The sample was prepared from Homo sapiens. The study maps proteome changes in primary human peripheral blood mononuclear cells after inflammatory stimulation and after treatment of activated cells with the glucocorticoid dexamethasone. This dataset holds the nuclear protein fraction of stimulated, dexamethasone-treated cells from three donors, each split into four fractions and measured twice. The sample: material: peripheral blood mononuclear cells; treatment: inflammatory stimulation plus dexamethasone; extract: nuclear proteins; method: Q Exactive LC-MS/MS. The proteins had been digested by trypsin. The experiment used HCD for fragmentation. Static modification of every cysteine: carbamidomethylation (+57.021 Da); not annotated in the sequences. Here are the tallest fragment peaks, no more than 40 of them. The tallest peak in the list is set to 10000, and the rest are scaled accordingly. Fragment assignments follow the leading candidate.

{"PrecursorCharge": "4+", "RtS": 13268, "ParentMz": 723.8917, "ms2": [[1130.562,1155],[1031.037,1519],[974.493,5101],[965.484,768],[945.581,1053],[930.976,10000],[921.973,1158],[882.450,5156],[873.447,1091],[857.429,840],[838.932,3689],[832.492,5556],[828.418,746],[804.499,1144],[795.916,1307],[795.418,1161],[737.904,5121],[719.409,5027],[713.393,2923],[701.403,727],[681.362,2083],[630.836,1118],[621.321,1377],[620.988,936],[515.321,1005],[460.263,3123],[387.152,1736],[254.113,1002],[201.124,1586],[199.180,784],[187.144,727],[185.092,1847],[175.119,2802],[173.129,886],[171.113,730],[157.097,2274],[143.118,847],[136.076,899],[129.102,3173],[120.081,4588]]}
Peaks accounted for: 120.08 is imm F, 143.12 is int(GI-CO), 157.10 is int(SP-CO), 171.11 is int(GI), 173.13 is int(SL-CO), 175.12 is y1, 185.09 is int(SP), 201.12 is int(SL), 387.15 is int(PSSD), 460.26 is y3, 515.32 is b5, 620.99 is y16 3+, 621.32 is y16 3+ M+1, 630.84 is y10 2+, 681.36 is y11 2+, 701.40 is b7-H2O, 719.41 is b7, 737.90 is y12 2+, 795.42 is y13 2+, 795.92 is y13 2+ M+1, 804.50 is a8, 832.49 is b8, 838.93 is y14 2+, 857.43 is y6-NH3, 873.45 is y15-H2O 2+, 882.45 is y15 2+, 921.97 is y16-H2O 2+, 930.98 is y16 2+, 945.58 is b9, 965.48 is y17-H2O 2+, 974.49 is y17 2+, 1031.04 is y18 2+, 1130.56 is y9-NH3
Top hit: KVSSLFGILSPSSDLTLSSVLWDRER (confidence 99%)
Modified residues: none | Formula: C129H210N34O41 | Backbone bonds with an ion: 13 of 25 | Protein: Nuclear pore complex protein Nup133 (NUP133, Q8WUM0) | Protein positions: 258-283 | Precursor neutral mass: 2891.538 Da